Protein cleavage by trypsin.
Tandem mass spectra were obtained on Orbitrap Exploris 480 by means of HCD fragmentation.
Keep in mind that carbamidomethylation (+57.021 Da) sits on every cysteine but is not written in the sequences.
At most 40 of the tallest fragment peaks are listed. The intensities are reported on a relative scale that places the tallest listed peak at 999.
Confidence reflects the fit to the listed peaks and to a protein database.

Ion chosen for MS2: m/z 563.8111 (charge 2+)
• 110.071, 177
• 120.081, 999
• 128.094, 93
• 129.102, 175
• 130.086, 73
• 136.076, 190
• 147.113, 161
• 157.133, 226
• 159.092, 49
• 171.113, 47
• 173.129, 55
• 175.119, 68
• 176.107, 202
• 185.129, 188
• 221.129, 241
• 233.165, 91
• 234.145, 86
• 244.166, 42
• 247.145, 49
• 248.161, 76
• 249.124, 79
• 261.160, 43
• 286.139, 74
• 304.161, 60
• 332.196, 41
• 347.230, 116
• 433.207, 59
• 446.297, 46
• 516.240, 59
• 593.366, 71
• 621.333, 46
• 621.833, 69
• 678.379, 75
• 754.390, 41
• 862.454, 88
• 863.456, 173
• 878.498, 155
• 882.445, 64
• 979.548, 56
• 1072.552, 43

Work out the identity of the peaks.
147.113: y1 +K; 234.145: y2 +S; 347.230: y3 +L; 446.297: y4 +V; 593.366: y5 +F; 878.498: y8 +GEV; 979.548: y9 +T; 249.124: b2 +FT; 129.102: y1-H2O; 130.086: y1-NH3; 516.240: b5-H2O; 221.129: a2; 247.145: internal VF; 286.139: internal GEV; 433.207: internal GEVF; 120.081: imm. F

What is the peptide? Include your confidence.
FTGEVFVLSK
ID confidence: firm, 99%
Other possibilities: none

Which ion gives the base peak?
The m/z 120.081 peak is imm. F, meaning the immonium ion of phenylalanine.

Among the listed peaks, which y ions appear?
y1, y2, y3, y4, y5, y8 and y9.